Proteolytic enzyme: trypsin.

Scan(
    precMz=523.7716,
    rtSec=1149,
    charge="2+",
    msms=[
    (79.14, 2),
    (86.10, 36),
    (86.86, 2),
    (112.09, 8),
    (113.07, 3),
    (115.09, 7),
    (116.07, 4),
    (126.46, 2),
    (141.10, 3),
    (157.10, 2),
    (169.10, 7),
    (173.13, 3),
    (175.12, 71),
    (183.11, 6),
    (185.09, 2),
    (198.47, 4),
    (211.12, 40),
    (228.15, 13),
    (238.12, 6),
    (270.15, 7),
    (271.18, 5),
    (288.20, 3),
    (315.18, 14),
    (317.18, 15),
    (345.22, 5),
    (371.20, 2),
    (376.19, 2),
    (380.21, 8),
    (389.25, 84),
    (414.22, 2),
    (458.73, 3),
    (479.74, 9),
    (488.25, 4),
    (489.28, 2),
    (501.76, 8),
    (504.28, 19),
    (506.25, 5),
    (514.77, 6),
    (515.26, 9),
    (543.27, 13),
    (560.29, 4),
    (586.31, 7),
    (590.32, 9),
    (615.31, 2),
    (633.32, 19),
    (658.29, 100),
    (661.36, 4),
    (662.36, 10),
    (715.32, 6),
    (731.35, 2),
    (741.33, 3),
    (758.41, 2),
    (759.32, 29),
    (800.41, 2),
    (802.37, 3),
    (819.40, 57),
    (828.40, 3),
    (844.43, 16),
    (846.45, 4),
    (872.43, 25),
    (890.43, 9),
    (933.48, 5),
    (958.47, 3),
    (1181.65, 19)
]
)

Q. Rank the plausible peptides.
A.
1. ARWEDTLR: high

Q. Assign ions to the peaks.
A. 86.10 imm. L/I, 112.09 imm. R-NH3, 175.12 y1, 211.12 b2-NH3, 228.15 b2, 271.18 y2-NH3, 288.20 y2, 389.25 y3, 414.22 b3, 479.74 y7-NH3++, 488.25 y7++, 504.28 y4, 514.77 parent-H2O++, 515.26 parent-NH3++, 543.27 b4, 615.31 y5-H2O, 633.32 y5, 658.29 b5, 741.33 b6-H2O, 802.37 y6-NH3, 819.40 y6, 844.43 a7, 872.43 b7, 958.47 y7-NH3
Probably mixed in: LSSPATLNSR (2+), giving 376.19 y3, 489.28 y4, 590.32 y5, 661.36 y6